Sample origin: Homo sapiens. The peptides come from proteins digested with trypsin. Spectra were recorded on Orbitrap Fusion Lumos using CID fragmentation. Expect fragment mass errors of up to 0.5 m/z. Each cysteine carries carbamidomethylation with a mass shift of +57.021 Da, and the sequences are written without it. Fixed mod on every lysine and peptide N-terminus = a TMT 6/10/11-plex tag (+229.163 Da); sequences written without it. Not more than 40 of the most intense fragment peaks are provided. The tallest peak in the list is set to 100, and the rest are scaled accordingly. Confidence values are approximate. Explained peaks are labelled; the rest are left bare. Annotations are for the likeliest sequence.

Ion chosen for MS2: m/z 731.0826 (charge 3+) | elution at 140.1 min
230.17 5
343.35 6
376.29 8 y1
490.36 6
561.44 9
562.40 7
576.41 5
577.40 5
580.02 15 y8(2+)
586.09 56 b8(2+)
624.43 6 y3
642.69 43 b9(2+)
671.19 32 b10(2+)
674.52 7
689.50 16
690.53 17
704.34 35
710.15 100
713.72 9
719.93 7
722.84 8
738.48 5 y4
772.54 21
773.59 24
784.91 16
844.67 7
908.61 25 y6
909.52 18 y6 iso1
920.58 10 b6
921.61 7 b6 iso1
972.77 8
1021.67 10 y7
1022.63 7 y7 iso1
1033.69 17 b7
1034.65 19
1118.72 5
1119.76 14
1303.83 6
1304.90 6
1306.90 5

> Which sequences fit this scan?
* TFQNSLIHLGLNTM(ox)K | 0.99

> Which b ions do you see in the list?
b6, b7, b8, b9 and b10.

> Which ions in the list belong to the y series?
y1, y3, y4, y6, y7 and y8.